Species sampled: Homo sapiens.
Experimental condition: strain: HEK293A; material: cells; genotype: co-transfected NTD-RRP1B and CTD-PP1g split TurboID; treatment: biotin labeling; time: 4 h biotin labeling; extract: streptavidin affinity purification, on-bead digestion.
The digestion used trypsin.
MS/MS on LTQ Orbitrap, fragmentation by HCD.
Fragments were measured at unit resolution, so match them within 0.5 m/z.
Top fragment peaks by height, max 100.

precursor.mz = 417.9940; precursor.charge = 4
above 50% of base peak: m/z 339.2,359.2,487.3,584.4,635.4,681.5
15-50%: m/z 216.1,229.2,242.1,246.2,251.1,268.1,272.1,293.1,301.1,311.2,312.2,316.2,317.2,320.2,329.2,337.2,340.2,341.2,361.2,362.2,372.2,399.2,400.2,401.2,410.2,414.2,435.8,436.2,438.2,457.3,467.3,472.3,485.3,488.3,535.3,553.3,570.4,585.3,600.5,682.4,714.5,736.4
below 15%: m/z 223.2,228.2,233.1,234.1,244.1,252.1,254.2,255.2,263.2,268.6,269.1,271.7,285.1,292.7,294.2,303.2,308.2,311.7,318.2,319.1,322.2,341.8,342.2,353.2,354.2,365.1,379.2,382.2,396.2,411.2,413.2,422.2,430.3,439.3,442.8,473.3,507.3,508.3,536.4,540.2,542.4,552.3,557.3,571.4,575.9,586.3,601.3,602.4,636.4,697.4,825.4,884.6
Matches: {"KLHYNEGLNIKLAR": "99%"}
Modified residues: none
Theoretical neutral mass: 1667.9471 Da
Matched intensity: 22%
Bonds covered: 9 of 13
Order taken from the database: K1-L2, Y4-N5, G7-L8, A13-R14
Fragment assignments:
487.3  y4
359.2  y3
341.2  y3-H2O
246.2  y2
242.1  b2
600.5  y5
488.3  y4 isotope
714.5  y6
229.2  y2-NH3
362.2  b3-NH3
361.2  b3-H2O
535.3  b9++
442.8  y8++
884.6  y8
601.3  y5 isotope
507.3  y9++
379.2  b3
228.2  y2-H2O